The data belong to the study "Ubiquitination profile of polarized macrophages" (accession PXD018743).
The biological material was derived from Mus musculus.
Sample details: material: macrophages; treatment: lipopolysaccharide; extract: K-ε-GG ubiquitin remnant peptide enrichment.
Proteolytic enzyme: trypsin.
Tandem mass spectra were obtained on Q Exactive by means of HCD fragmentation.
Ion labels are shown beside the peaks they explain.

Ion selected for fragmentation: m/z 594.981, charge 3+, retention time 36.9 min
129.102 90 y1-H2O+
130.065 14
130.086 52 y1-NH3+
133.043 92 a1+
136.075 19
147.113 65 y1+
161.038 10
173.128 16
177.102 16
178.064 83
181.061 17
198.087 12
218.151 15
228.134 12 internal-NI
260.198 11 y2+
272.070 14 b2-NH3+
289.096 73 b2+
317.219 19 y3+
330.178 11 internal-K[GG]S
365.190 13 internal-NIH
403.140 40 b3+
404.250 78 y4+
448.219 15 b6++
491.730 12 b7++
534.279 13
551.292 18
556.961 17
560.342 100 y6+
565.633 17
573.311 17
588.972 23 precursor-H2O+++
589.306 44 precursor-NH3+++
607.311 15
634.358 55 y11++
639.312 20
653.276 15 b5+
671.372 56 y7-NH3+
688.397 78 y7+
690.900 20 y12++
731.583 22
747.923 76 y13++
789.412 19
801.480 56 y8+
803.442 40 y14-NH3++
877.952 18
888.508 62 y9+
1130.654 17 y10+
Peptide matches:
  C[Carbamidomethyl]QNIHK[GG]SLQGVSGLK	0.99
Mods: carbamidomethylation on C1 and a diglycine remnant of ubiquitin on K6
Elemental formula: C74H127N25O24S
Theoretical neutral mass: 1781.9207 Da
Intensity explained: 77%
Protein: Serine palmitoyltransferase 1 (Sptlc1, O35704)
Taxon: Mus musculus